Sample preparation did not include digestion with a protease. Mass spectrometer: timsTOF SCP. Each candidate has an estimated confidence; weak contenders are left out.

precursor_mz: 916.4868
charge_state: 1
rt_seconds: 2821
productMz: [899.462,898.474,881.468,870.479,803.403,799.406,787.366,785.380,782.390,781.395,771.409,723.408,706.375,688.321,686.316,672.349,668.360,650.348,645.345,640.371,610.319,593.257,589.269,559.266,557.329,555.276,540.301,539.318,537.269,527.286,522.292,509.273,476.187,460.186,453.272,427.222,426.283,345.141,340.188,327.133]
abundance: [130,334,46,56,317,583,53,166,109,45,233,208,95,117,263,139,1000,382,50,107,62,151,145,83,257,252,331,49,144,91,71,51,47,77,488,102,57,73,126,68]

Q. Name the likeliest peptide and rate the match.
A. LPIESQMV
How sure: 0.99

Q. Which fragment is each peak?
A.
668.360 b6
799.406 b7
453.272 b4
650.348 b6-H2O
898.474 prec-H2O
540.301 b5
803.403 y7
686.316 PIESQM internal
555.276 PIESQ internal
771.409 a7
785.380 y7-H2O
593.257 y5
899.462 prec-NH3
340.188 PIE internal
688.321 y6-H2O
782.390 b7-NH3
640.371 a6
427.222 PIES internal
345.141 ESQ internal
522.292 b5-H2O
327.133 ESQ-H2O internal
476.187 ESQM internal
781.395 b7-H2O

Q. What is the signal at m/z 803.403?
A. Identity of m/z 803.403: y7 - the last 7 residues (PIESQMV), charge 1+.